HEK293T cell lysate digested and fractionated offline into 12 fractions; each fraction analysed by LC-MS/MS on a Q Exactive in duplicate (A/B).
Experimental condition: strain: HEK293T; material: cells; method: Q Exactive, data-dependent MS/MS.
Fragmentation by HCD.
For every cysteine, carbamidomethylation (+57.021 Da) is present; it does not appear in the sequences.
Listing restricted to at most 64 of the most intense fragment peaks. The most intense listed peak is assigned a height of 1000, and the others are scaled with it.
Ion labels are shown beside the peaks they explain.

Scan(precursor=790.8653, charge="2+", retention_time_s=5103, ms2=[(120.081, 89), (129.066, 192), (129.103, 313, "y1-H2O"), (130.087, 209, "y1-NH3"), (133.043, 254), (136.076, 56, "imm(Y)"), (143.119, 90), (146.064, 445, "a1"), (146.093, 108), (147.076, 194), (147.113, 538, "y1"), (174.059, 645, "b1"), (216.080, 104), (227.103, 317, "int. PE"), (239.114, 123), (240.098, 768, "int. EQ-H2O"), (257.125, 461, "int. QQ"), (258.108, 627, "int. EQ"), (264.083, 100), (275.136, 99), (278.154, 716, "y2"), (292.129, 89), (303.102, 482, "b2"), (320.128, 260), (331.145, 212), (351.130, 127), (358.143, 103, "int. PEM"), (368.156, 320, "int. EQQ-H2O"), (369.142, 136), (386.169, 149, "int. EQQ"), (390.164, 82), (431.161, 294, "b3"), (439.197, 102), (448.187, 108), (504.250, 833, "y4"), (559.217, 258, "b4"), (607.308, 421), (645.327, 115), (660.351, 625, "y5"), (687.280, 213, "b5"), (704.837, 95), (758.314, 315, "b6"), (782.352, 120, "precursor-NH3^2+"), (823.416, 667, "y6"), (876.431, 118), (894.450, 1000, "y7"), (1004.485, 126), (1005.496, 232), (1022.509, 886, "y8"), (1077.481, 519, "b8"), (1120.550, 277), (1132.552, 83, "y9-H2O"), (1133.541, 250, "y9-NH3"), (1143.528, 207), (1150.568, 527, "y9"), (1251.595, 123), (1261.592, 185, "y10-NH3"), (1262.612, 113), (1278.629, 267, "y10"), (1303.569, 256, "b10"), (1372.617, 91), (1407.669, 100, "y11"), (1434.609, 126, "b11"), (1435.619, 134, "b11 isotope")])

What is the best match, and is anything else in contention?
[+42.0106]-MEQQQAYRPEMK
Estimated confidence: 99%

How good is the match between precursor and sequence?
The calculated m/z equals 790.8634; accordingly, the error equals +2.4 ppm.

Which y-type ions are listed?
y1, y2, y4, y5, y6, y7, y8, y9, y10 and y11.

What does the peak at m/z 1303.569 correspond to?
The peak at m/z 1303.569 belongs to b10, i.e. the first 10 residues (MEQQQAYRPE), charge 1+.